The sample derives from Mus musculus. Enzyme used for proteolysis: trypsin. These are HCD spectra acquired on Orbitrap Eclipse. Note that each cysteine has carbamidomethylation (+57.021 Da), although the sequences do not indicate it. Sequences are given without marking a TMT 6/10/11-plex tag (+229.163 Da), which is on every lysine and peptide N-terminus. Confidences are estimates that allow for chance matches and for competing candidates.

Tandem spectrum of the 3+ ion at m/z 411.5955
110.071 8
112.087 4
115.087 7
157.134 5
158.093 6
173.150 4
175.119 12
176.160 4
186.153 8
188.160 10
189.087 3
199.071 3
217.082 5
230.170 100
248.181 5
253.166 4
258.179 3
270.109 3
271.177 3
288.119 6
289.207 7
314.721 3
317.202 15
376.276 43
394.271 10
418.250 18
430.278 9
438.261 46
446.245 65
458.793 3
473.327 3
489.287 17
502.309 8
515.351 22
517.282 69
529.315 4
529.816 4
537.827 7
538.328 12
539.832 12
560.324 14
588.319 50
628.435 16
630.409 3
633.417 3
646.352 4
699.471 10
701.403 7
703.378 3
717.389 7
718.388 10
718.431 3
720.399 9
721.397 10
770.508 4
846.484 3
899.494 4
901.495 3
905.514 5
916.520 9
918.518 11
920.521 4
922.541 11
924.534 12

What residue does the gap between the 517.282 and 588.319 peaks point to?
Difference 71.037, in line with alanine (A) (residue mass 71.037).

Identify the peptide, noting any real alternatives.
SEAALRK
ID confidence: very high

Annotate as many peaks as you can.
230.170,whole tag
517.282,b3
446.245,b2
588.319,b4
376.276,y1
515.351,y2-NH3
418.250,a2
489.287,a3
628.435,y3-NH3
317.202,b1
560.324,a4
394.271,y5++
699.471,y4-NH3
701.403,b5
289.207,a1
770.508,y5-NH3
112.087,R-NH3 immonium
258.179,y2-NH3++
458.793,y6++
314.721,y3-NH3++

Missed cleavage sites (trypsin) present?
The count is 1, after R6.

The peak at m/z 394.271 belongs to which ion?
Peak at m/z 394.271, assigned y5++: the last 5 residues (AALRK), charge 2+.